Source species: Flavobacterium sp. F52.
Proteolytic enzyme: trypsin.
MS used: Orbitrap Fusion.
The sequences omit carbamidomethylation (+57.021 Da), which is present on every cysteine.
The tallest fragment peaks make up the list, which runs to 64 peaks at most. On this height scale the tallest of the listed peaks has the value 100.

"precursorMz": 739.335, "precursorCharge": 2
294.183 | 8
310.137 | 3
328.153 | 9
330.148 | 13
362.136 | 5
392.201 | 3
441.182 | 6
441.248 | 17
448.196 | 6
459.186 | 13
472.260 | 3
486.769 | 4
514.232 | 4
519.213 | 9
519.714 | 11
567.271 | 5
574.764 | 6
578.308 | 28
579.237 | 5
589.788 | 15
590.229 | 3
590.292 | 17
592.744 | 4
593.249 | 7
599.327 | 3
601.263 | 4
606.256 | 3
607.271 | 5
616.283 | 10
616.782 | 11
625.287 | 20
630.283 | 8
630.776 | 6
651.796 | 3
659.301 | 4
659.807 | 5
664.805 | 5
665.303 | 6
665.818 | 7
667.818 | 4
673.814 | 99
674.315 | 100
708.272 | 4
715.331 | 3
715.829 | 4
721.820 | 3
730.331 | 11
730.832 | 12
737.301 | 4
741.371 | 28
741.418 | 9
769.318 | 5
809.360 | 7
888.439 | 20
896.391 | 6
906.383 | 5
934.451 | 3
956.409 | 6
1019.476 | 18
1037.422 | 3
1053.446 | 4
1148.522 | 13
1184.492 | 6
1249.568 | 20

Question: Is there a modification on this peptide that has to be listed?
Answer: No reportable modification.

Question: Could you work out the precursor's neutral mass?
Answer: 1476.655 Da, obtained as 2 × (m/z − 1.00728).

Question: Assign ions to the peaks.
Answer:
y2: 294.183
b3: 330.148
int. TEM: 362.136
b4-18: 441.182
y3: 441.248
int. FYH: 448.196
b4: 459.186
b8^2: 519.213
b8^2 13C: 519.714
y8^2: 574.764
y4: 578.308
int. MFYH: 579.237
b5: 590.229
b9^2: 592.744
int. PTEMF: 606.256
y9-18^2: 616.283
y9-18^2 13C: 616.782
y9^2: 625.287
y10-18^2: 664.805
y10-17^2: 665.303
y10^2: 673.814
y10^2 13C: 674.315
precursor-18^2: 730.331
precursor-18^2 13C: 730.832
b6: 737.301
y5: 741.371
int. PTEMFY: 769.318
y6: 888.439
y7: 1019.476
b8: 1037.422
y8: 1148.522
b9: 1184.492
y9: 1249.568

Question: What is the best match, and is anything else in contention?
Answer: MPTEMFYHFFK
ID confidence: 99%
Also possible: none

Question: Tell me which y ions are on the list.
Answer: y2, y3, y4, y5, y6, y7, y8, y9 and y10.

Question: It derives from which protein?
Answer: Histidine biosynthesis bifunctional protein HisB (hisB, A0ABY0LNE9, Flavobacterium anhuiense), residues 314 to 324.

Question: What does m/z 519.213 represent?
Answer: The peak at m/z 519.213 is the ion b8^2, which here means the first 8 residues (MPTEMFYH), charge 2+.